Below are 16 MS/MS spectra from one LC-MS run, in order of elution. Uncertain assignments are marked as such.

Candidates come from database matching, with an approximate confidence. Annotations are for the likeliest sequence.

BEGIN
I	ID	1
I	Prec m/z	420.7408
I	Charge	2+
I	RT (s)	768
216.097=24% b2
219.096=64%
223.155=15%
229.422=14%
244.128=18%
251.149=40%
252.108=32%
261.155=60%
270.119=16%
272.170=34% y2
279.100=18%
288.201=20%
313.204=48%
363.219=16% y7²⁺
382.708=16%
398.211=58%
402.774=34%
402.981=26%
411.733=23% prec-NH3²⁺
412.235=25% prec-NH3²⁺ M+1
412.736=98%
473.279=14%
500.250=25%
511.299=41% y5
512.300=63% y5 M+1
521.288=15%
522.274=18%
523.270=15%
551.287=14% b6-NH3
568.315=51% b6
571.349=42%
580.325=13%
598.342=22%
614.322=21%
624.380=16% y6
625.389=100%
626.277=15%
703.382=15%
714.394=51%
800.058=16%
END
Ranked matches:
1. NTIAAPPR isolated at M+1, fairly confident, 95%
Modified residues: none
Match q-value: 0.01
Order taken from the database: A4-P6, P7-R8

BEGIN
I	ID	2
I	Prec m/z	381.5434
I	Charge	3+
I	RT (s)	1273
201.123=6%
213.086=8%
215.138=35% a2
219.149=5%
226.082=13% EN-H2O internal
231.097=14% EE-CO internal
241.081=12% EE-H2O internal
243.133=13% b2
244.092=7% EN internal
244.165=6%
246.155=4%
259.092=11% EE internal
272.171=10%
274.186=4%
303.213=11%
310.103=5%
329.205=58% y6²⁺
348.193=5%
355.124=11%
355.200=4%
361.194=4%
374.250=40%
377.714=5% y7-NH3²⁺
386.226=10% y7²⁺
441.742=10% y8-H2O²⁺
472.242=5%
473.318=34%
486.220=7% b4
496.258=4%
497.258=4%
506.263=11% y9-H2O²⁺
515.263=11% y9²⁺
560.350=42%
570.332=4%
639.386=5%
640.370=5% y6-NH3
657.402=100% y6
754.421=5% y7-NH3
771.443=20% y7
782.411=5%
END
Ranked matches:
1. LEENGQAILR, doubtful, 30%
2. other, leaning, 70%

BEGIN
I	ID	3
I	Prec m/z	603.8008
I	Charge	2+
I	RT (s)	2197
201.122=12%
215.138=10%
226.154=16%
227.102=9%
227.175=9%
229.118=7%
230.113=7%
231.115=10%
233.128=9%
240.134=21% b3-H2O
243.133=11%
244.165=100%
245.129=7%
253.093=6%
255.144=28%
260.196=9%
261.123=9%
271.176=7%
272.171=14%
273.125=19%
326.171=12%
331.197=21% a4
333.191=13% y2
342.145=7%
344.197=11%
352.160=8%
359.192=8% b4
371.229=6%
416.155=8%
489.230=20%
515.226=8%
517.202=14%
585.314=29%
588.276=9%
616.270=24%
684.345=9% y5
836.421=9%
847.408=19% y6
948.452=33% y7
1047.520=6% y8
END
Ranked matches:
1. ASVTYDHVWK isolated at M+1, confident, 99%
Modified residues: none
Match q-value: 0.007
Order taken from the database: A1-S2, D6-V8, W9-K10

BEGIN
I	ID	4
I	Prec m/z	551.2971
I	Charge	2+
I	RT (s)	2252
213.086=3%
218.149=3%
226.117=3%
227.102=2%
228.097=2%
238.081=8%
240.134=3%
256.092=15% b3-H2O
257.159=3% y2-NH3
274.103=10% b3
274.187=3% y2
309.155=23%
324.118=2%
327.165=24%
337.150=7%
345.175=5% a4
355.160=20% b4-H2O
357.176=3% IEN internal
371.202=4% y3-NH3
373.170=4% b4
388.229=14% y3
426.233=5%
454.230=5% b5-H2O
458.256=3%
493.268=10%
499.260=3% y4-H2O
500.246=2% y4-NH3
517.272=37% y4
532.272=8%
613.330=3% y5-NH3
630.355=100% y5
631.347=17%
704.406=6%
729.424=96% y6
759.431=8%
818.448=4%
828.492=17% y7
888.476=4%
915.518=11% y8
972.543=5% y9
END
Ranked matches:
1. EGSVVIENVR, confident, 99%
Modified residues: none
Error: -2.7 ppm
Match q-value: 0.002
Order taken from the database: V9-R10

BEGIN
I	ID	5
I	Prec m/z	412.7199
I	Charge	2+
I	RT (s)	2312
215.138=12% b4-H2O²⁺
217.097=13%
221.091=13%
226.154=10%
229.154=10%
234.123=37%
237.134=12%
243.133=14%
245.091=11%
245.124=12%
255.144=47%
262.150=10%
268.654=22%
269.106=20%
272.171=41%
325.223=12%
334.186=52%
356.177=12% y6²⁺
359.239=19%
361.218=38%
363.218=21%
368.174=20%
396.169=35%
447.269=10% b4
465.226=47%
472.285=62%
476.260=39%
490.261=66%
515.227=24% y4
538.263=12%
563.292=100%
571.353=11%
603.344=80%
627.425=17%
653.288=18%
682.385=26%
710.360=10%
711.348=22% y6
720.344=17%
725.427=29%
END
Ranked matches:
1. IPVHMVE, tentative, 45%
2. other, tentative, 55%

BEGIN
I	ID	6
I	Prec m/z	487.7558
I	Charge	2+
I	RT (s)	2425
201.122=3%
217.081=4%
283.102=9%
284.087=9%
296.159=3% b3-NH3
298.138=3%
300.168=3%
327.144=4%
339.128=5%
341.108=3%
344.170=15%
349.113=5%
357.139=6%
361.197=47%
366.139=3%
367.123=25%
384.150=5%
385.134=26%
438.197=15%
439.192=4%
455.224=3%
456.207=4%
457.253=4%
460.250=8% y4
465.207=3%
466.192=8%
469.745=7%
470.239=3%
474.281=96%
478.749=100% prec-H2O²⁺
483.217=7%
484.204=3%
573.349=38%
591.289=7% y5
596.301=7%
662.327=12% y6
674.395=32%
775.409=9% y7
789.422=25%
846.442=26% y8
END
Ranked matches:
1. QAIAMGIDR, fairly confident, 85%
2. other, doubtful, 15%
Modified residues: none
Error: -4.6 ppm
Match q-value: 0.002
Order taken from the database: G6-R9

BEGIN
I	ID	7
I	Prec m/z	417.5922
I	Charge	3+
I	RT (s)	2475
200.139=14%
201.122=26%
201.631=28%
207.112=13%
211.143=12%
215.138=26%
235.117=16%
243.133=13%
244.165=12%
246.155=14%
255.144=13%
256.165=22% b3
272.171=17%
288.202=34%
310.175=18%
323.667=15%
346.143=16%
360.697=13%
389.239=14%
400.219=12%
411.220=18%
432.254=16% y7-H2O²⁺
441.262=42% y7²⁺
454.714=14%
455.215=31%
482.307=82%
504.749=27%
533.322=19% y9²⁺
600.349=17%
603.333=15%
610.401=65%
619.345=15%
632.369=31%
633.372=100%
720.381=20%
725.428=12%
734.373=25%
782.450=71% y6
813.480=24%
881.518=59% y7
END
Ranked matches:
1. IAAIVRARHSR isolated at M+1, tentative, 50%
2. other, tentative, 50%

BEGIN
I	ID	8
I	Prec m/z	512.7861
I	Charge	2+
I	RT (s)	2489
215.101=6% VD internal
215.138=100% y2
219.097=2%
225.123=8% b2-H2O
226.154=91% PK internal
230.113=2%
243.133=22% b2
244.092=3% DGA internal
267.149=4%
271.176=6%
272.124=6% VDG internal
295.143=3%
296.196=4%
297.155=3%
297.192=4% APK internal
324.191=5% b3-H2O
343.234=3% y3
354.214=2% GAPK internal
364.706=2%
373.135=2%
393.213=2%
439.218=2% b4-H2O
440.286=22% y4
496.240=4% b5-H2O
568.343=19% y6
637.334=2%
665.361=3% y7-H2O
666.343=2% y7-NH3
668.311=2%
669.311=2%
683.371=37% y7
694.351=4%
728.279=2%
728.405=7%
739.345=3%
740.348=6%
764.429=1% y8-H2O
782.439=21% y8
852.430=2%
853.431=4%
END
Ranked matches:
1. ELVDGAPKPV, confident, 99%
Modified residues: none
Error: -2.4 ppm
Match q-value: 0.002
Termini: one end was not made by the enzyme
Order taken from the database: E1-L2, G5-A6, P9-V10

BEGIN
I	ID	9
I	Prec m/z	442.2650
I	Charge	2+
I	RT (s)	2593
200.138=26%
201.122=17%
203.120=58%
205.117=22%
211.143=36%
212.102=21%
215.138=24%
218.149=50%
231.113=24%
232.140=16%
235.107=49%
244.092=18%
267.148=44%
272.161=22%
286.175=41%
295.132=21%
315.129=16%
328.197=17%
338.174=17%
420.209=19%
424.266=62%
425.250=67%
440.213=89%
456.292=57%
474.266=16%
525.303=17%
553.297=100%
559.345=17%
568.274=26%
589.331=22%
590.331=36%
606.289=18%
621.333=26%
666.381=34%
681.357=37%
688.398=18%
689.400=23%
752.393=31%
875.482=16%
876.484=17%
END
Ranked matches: no confident match

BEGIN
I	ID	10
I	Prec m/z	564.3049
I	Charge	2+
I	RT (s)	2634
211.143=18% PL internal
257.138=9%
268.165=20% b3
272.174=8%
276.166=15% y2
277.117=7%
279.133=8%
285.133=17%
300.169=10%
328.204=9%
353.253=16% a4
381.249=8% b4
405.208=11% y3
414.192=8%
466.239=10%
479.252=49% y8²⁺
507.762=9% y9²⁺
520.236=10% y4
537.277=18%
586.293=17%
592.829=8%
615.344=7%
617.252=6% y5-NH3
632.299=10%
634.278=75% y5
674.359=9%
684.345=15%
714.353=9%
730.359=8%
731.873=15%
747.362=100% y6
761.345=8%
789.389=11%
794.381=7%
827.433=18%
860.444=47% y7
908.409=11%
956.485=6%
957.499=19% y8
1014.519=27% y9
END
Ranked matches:
1. LGPLINDETR, confident, 99%
Modified residues: none
Error: -2.6 ppm
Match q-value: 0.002
Termini: one end was not made by the enzyme
Order taken from the database: T9-R10

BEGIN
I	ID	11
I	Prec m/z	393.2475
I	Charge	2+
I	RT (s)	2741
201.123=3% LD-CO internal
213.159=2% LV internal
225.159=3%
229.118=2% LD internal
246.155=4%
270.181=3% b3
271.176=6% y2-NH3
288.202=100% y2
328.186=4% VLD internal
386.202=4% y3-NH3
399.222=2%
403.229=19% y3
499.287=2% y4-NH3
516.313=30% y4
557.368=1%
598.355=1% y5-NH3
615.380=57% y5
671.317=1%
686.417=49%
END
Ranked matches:
1. GLVLDLR, fairly confident, 85%
2. other, doubtful, 15%
Modified residues: none
Error: -0.3 ppm
Order taken from the database: G1-L2, L6-R7

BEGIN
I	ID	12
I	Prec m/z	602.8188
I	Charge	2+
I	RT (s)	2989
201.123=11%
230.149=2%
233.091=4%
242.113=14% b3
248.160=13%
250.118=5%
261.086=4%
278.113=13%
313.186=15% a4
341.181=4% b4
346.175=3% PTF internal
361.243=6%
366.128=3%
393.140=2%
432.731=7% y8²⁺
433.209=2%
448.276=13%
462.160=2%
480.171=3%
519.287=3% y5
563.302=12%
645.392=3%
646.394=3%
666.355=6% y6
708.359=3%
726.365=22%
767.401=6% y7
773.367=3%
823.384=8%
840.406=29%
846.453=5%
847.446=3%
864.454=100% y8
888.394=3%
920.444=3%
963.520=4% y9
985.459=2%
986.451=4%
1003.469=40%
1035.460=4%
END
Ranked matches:
1. SGPVPTFGVSTR, fairly confident, 90%
Modified residues: none
Error: -1.4 ppm
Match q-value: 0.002
Termini: one end was not made by the enzyme
Order taken from the database: S1-P3, G8-R12

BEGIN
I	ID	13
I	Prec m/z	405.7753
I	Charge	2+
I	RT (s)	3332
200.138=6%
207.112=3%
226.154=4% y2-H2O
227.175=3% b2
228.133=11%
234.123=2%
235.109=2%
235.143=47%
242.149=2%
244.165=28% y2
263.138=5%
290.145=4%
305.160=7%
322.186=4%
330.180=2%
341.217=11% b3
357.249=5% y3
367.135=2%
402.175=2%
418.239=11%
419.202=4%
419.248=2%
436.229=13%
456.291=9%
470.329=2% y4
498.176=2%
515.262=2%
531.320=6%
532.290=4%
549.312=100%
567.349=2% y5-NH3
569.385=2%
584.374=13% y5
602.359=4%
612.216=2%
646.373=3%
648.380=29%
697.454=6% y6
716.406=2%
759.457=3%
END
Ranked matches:
1. ILNLLPK, fairly confident, 85%
2. other, doubtful, 15%
Modified residues: none
Error: -1.8 ppm
Order taken from the database: P6-K7

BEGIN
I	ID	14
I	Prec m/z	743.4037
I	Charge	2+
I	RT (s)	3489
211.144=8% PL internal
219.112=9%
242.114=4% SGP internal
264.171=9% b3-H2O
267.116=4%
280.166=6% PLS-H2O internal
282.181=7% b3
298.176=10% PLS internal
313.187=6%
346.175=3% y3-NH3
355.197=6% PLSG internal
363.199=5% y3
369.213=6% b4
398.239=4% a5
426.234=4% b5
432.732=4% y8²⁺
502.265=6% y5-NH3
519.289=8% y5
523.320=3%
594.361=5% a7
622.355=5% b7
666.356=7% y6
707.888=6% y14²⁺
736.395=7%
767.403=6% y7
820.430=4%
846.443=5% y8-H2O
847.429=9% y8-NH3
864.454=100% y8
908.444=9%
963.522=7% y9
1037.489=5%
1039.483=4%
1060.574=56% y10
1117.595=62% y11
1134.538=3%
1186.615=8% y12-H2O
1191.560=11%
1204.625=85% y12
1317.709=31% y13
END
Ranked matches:
1. APLSGPVPTFGVSTR, confident, 99%
Modified residues: none
Error: -4.0 ppm
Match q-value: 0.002
Termini: one end was not made by the enzyme
Order taken from the database: G11-V12, S13-R15

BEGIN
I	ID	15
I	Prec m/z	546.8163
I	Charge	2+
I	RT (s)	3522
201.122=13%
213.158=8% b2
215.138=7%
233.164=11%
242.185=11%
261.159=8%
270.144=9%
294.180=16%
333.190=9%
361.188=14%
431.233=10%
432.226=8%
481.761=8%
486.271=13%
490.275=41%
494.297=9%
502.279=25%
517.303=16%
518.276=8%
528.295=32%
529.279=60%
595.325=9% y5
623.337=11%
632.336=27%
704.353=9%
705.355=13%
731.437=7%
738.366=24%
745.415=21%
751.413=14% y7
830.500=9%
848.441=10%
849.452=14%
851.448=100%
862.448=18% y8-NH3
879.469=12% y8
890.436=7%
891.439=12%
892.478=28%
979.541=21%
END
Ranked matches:
1. LVQGVGFLMK isolated at M+1, leaning, 70%
2. other, doubtful, 30%

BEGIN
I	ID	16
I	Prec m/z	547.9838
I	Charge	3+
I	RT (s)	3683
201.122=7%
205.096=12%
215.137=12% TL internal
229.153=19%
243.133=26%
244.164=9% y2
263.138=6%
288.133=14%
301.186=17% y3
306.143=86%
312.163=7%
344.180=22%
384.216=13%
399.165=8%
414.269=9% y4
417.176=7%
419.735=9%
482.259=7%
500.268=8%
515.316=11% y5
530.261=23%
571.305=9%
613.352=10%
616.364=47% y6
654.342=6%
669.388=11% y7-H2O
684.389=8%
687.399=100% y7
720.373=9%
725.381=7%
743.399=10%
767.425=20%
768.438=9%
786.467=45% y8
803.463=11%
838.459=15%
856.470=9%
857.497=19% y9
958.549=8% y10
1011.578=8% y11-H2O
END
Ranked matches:
1. NGIDIVATAVATTLGPK isolated at M+1, fairly confident, 85%
2. other, doubtful, 15%
Modified residues: none
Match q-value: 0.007
Order taken from the database: N1-A7, P16-K17

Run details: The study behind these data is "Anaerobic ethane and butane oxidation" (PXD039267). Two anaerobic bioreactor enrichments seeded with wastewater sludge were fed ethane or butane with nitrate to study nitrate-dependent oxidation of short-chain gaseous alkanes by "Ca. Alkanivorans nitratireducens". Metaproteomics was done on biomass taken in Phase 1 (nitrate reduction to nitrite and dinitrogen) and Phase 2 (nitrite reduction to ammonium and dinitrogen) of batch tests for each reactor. Experimental condition: organism: enrichment culture dominated by Candidatus Alkanivorans nitratireducens; material: enrichment culture cells; treatment: butane and nitrate; time: Phase 2 (nitrite reduction after nitrate depletion); setting: anaerobic bioreactor. The peptides result from digestion with trypsin. For these measurements the instrument was Q Exactive and fragmentation was done by HCD.